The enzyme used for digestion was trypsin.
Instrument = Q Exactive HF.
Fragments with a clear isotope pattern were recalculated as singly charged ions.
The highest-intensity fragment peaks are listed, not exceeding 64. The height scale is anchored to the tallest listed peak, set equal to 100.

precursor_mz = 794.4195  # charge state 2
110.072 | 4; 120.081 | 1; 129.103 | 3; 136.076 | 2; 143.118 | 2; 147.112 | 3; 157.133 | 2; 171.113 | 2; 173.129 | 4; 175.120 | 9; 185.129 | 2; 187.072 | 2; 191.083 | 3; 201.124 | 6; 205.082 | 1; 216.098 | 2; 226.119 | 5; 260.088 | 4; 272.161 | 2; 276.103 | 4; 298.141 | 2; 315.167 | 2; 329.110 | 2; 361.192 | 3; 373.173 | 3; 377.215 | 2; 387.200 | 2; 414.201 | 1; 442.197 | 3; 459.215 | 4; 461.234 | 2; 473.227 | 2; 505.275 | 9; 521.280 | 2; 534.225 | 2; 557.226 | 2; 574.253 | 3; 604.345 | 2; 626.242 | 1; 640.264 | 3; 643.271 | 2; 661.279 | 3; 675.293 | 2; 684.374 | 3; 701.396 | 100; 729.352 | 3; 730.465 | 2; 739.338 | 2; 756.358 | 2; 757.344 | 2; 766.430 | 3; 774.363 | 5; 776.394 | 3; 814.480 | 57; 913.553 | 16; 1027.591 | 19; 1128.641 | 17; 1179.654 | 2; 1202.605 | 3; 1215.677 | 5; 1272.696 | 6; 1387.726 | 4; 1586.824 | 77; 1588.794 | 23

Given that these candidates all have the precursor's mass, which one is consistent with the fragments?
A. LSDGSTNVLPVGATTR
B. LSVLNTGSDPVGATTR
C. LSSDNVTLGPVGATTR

LSDGSTNVLPVGATTR (A).

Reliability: 0.99
Annotated peaks:
- a2, 173.129
- y1, 175.120
- b2, 201.124
- internal-TN, 216.098
- internal-SDG, 260.088
- b3-H2O, 298.141
- internal-TNV, 315.167
- b4, 373.173
- y3, 377.215
- b5-H2O, 442.197
- y5, 505.275
- y6, 604.345
- b7, 675.293
- y7-NH3, 684.374
- y7, 701.396
- b8-H2O, 756.358
- b8-NH3, 757.344
- b8, 774.363
- y8, 814.480
- y9, 913.553
- y10, 1027.591
- y11, 1128.641
- y12, 1215.677
- y13, 1272.696
- y14, 1387.726